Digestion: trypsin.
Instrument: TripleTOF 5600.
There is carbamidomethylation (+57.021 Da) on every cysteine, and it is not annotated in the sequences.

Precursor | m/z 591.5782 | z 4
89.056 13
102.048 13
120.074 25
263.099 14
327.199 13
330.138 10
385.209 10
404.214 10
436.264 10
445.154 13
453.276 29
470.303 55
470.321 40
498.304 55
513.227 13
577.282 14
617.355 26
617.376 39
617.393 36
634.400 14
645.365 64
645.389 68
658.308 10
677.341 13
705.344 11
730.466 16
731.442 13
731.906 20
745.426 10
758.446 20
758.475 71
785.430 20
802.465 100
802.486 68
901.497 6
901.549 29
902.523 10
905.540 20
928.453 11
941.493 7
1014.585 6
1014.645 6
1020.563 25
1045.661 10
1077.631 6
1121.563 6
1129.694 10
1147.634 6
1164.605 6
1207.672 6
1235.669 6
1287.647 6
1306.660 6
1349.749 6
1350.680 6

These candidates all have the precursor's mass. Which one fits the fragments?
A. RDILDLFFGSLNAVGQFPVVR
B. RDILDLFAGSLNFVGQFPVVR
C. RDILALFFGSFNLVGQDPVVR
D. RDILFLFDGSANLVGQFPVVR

D = RDILFLFDGSANLVGQFPVVR.

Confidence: confident, 99%
Fragment ions:
m/z 330.138: GSAN internal
m/z 453.276: y4-NH3
m/z 470.303: y4
m/z 498.304: b4
m/z 617.376: y5
m/z 645.365: b5
m/z 745.426: y6
m/z 758.446: b6
m/z 785.430: y7-NH3
m/z 802.465: y7
m/z 905.540: b7
m/z 1020.563: b8
m/z 1164.605: b10